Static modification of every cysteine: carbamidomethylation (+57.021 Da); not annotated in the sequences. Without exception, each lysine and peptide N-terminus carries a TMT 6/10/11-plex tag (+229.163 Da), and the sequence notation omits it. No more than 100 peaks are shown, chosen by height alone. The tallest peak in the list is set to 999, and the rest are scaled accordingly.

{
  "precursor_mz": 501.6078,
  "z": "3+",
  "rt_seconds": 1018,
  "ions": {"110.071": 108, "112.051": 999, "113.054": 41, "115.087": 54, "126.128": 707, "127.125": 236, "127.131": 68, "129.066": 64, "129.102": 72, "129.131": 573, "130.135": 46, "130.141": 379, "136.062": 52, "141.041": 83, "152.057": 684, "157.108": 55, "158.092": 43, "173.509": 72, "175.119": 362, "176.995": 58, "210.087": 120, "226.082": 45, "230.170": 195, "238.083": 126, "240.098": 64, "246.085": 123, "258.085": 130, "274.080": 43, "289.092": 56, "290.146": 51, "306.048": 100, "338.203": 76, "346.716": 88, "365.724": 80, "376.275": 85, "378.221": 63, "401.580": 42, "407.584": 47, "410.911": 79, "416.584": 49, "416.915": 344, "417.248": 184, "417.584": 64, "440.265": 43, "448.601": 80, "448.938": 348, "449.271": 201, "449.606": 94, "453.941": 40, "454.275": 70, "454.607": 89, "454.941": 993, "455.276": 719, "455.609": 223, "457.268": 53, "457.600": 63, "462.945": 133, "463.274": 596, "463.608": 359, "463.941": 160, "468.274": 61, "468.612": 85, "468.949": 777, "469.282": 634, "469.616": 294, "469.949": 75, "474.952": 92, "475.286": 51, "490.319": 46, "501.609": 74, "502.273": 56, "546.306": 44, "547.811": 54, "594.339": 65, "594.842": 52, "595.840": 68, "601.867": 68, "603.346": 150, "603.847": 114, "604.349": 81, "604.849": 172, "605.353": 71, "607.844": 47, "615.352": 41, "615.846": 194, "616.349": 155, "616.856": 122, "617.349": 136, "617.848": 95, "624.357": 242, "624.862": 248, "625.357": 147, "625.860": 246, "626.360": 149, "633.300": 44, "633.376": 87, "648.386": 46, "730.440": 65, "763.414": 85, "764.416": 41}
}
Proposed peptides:
- TTSRS[Phospho]KER [0.90]
Mods: phosphorylation on S5 | Calculated monoisotopic mass: 1501.8020 Da | Precursor mass error: -0.3 ppm | Bonds covered: 2 of 7 | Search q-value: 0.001 | Taxon: Homo sapiens | Measured neutral mass: 1501.802 Da | Residues whose order the peaks leave open: T1-R4, S5-E7
Peak identities: 468.949 is parent-98^3+, 126.128 is reporter ion, 469.282 is parent-98^3+ iso1, 129.131 is reporter ion, 130.141 is reporter ion, 175.119 is y1, 469.616 is parent-98^3+ iso2, 127.125 is reporter ion, 230.170 is cleaved tag, 365.724 is y4-98^2+, 338.203 is b4^2+, 469.949 is parent-98^3+ iso3, 501.609 is parent^3+, 127.131 is reporter ion, 730.440 is y4-98, 157.108 is y1-18, 130.135 is reporter ion, 158.092 is y1-17

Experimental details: Biological source: Homo sapiens. Sample conditions: material: pituitary tumour tissue; clinical group: non-functioning pituitary tumour; extract: TiO2 phosphopeptide enrichment; tmt channels: non-invasive/non-recurrent (126), invasive (127, 129), recurrent (130); fraction: bRPLC fraction 2. Enzyme used for proteolysis: trypsin. Run on LTQ Orbitrap, fragmented with HCD.